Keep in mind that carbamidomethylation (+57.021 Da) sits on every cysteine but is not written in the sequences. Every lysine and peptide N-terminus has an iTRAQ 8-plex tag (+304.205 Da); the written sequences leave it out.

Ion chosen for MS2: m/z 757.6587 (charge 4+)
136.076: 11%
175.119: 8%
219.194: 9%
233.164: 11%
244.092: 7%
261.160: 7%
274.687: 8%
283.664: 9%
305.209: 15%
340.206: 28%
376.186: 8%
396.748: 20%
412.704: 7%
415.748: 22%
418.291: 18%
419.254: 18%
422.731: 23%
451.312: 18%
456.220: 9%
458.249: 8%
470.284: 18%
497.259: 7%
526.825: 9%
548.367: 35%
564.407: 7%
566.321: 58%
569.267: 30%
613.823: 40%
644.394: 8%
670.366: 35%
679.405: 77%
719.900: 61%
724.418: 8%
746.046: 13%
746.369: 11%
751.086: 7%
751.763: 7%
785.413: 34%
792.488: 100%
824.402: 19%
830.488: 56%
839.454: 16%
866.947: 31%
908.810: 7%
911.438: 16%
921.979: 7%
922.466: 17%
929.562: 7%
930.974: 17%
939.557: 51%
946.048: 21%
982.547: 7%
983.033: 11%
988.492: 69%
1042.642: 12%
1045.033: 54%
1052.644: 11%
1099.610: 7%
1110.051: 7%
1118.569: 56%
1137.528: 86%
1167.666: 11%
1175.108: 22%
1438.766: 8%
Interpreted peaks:
175.12,y1 +R
497.26,y4 +HQG
824.40,y7 +PET
412.70,y7²⁺
911.44,y8 +S
456.22,y8²⁺
1137.53,y10 +PE
569.27,y10²⁺
785.41,y11²⁺ +K
866.95,y12²⁺ +Y
930.97,y13²⁺ +Q
988.49,y14²⁺ +D
1045.03,y15²⁺ +I
1118.57,y16²⁺ +F
746.05,y16³⁺
1175.11,y17²⁺ +I
419.25,b1 +N
566.32,b2 +F
679.41,b3 +L
792.49,b4 +I
939.56,b5 +F
1052.64,b6 +I
1167.67,b7 +D
946.05,b10²⁺ +QYK
921.98,y13-H2O²⁺
922.47,y13-NH3²⁺
1110.05,y16-NH3²⁺
233.16,internal-FL-CO
244.09,internal-DQ
261.16,internal-FL
376.19,internal-FID
839.45,internal-DQYK
136.08,Y immonium
Top candidate: NFLIFIDQYKPESPETHQGR - 0.99
Formula: C124[13C]14H211N35[15N]2O39 | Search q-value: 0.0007 | Organism: Phaeodactylum tricornutum | Residues the ladder does not order: P11-E12, P14-T16, H17-G19

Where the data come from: The sample originates from Phaeodactylum tricornutum. Sample details: material: cells. Peptides were produced with trypsin as the protease. The instrument in this experiment was LTQ Orbitrap Velos.